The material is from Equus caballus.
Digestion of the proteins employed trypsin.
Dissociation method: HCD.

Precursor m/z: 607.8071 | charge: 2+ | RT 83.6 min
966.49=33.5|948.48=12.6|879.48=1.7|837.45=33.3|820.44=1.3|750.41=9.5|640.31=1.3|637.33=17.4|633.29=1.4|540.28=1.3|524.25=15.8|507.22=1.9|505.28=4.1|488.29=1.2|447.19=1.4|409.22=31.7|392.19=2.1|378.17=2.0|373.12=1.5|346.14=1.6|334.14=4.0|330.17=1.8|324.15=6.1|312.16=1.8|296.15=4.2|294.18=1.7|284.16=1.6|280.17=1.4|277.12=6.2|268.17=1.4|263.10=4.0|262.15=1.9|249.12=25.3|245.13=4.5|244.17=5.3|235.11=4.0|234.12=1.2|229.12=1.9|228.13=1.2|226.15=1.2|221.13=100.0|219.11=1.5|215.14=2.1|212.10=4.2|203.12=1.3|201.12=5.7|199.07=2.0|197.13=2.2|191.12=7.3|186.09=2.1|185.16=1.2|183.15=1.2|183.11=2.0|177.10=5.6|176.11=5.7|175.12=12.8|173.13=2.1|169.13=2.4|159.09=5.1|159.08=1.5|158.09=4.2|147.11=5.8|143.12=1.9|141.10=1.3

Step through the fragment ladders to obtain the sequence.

Given a precursor m/z of 607.8071 and a charge of 2+, the neutral mass equals 1213.600 Da.

y series, read from the C-terminus, starting from water plus a proton (19.018):
y1 175.12: +156.10 = R
y2 262.15: +87.03 = S
y3 409.22: +147.07 = F
y4 524.25: +115.03 = D
y5 637.33: +113.08 = L/I
y6 750.41: +113.08 = L/I
y7 837.45: +87.04 = S
y8 966.49: +129.04 = E
Step from the last y ion to MH+: 248.12 = a gap that may be F + T (this step gives no order)

b ladder from the N-terminus, baseline proton = 1.007:
b2 249.12: +248.11 = a gap that may be F + T (this step gives no order)
b3 378.17: +129.05 = E

Sequence with mass gaps: (248.11 Da)ESLLDFSR. Mass does not tell L from I, so L stands for either.

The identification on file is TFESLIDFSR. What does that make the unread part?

TF accounts for the 248.11 gap (calc. 248.116).
The peptide's calculated mass is 1213.598 Da.

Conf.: 0.99
Annotated peaks: 175.12 (y1); 262.15 (y2); 409.22 (y3); 524.25 (y4); 637.33 (y5); 750.41 (y6); 837.45 (y7); 966.49 (y8); 249.12 (b2); 378.17 (b3); 158.09 (y1-17); 245.13 (y2-17); 392.19 (y3-17); 507.22 (y4-17); 948.48 (y8-18); 447.19 (b4-18); 221.13 (a2); 173.13 (int SL-28); 183.11 (int SL-18); 201.12 (int SL); 229.12 (int ID); 235.11 (int FS); 263.10 (int DF); 277.12 (int FE); 312.16 (int ESL-18); 330.17 (int ESL)